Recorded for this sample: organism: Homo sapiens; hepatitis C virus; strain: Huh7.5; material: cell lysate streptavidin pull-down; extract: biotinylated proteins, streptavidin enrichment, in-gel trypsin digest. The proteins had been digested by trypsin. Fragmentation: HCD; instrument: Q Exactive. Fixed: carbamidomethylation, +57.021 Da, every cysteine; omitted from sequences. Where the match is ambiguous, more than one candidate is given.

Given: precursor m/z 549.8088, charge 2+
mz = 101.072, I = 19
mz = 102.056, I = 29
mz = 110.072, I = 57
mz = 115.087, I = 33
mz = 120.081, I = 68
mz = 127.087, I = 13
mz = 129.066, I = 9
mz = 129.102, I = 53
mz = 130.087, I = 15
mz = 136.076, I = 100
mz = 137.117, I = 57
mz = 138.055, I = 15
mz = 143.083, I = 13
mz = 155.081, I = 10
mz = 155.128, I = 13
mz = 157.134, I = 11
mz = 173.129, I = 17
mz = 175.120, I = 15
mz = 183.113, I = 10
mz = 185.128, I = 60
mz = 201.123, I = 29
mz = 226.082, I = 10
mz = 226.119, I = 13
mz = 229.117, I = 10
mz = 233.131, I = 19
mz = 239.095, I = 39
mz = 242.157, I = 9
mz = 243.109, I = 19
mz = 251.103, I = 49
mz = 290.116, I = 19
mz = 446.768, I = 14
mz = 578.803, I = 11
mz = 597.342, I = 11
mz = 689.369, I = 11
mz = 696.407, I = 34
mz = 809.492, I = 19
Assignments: y1-18 at 137.117, y6 at 696.407, a2 at 115.087, y7 at 809.492, Q immonium at 101.072, b3 at 290.116, b3-64 at 226.119, b2 at 143.083, y1 at 155.128, y5 at 597.342, y2 at 242.157
Ranking:
1. AAM(+15.99)IVNQLSK(+8.01) (99%)
Modified residues: oxidation on M3 and a heavy SILAC label on K10
Backbone bonds with an ion: 6 of 9
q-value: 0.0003
Protein match: Junction plakoglobin (JUP, P14923)
Measured neutral mass: 1097.603 Da
Order taken from the database: N6-L8